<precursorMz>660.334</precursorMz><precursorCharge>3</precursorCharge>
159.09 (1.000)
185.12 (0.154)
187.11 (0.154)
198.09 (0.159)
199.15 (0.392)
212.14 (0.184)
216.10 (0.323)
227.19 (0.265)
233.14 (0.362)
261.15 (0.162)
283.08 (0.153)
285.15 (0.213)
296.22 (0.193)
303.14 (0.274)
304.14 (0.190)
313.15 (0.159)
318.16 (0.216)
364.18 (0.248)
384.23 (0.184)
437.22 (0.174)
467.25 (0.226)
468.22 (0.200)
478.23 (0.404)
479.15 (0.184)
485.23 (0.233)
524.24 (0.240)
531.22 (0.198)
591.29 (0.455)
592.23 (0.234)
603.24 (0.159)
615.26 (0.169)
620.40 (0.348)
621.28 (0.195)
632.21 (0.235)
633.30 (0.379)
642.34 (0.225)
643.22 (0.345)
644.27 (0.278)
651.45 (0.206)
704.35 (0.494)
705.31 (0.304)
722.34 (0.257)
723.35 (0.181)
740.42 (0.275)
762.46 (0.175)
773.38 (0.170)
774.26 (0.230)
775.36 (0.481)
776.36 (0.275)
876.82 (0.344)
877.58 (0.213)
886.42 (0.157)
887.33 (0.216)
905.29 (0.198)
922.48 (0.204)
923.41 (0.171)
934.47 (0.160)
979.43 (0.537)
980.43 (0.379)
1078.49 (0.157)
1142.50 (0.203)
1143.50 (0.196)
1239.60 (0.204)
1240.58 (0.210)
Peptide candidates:
1. QALATPSAPYGFALLNC[Carbamidomethyl]GK | fairly high, 90%
Chemical formula: C89H139N23O26S
Matched intensity: 39%
Backbone bonds with an ion: 12 of 18
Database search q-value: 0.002
From protein: Myomesin-3 (MYOM3, Q5VTT5)
Residues whose order the peaks leave open: Q1-L3, P6-A8, C17-K19
Peak annotations: 364.18 -> y3+; 478.23 -> y4+; 591.29 -> y5+; 704.35 -> y6+; 775.36 -> y7+; 922.48 -> y8+; 979.43 -> y9+; 1142.50 -> y10+; 1239.60 -> y11+; 620.40 -> y11++; 313.15 -> b3+; 384.23 -> b4+; 485.23 -> b5+; 740.42 -> b8+; 187.11 -> y2-NH3+; 467.25 -> b5-H2O+; 722.34 -> b8-H2O+; 285.15 -> a3+; 296.22 -> y5++ or b3-NH3+; 592.23 -> y5+ iso1; 776.36 -> y7+ iso1; 980.43 -> y9+ iso1

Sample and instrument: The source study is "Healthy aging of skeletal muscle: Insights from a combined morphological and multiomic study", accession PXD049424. This one is from Homo sapiens. Sample details: material: skeletal muscle biopsy; clinical group: healthy (no neuromuscular disorder); extract: whole tissue protein lysate, tryptic digest. The digestion used trypsin. Instrument: Orbitrap Fusion Lumos; fragmentation: HCD. MS2 resolution: low (0.5 m/z tolerance).